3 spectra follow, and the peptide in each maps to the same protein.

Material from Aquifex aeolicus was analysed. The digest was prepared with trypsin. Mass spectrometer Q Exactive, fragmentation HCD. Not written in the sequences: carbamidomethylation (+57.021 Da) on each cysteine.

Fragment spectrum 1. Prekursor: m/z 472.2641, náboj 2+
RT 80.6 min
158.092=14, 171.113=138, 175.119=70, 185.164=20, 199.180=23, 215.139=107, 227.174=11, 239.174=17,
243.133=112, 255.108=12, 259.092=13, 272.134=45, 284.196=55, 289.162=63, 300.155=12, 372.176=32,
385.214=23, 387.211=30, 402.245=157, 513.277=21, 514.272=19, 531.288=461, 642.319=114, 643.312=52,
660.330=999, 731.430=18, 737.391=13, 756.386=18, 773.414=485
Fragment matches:
158.092	y1-NH3
171.113	b2
175.119	y1
199.180	internal LI-CO
215.139	internal IE-CO
227.174	internal LI
243.133	internal IE
259.092	internal EE
272.134	y2-NH3
284.196	b3
289.162	y2
372.176	internal IEE
387.211	y6++
402.245	y3
513.277	y4-H2O
531.288	y4
642.319	y5-H2O
660.330	y5
756.386	y6-NH3
773.414	y6
Shortlist: {"GLIEELNR": "high, 99%"}

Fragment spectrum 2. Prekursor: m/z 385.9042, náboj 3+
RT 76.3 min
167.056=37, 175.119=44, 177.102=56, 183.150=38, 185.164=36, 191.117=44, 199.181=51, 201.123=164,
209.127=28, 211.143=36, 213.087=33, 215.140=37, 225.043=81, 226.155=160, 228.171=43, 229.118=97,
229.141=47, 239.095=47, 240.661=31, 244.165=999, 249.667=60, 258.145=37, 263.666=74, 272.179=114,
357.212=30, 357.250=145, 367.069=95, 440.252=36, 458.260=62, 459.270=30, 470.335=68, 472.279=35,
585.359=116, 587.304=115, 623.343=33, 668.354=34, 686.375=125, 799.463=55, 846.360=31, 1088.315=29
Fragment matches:
201.123	internal LD-CO
211.143	b2-NH3
215.140	internal TL
226.155	y2-H2O
228.171	b2
229.118	internal LD
244.165	y2
258.145	internal KE
357.212	b3
357.250	y3
440.252	b4-H2O
458.260	b4
470.335	y4
472.279	internal KETL
585.359	y5
668.354	b6-H2O
686.375	b6
799.463	b7
Shortlist: {"VKETLDLIPK": "high, 99%"}

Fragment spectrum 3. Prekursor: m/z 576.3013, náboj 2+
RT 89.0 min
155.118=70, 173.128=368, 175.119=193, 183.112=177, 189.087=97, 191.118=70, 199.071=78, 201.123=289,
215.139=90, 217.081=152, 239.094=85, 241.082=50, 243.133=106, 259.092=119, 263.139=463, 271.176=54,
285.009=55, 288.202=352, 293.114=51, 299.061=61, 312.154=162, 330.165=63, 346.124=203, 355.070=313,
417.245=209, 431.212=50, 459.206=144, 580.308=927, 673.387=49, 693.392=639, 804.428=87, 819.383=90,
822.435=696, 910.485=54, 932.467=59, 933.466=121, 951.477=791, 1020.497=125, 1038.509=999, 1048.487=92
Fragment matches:
173.128	a2
175.119	y1
183.112	b2-H2O
189.087	internal SE-CO
199.071	internal SE-H2O
201.123	b2
215.139	internal EI-CO
217.081	internal SE
241.082	internal EE-H2O
243.133	internal EI
259.092	internal EE
271.176	y2-NH3
288.202	y2
293.114	internal YE
312.154	b3-H2O
330.165	b3
346.124	internal SEE
417.245	y3
431.212	a4
459.206	b4
580.308	y4
693.392	y5
804.428	y6-H2O
822.435	y6
933.466	y7-H2O
951.477	y7
1020.497	y8-H2O
1038.509	y8
Shortlist: {"LSEEIYELR": "high, 99%"}

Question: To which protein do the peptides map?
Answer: Uncharacterized protein aq_1476 (aq_1476, O67453).

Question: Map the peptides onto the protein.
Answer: VKETLDLIPK (28-37), LSEEIYELR (114-122), GLIEELNR (162-169).

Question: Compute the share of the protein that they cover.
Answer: They account for 27 of the protein's 180 residues (15%).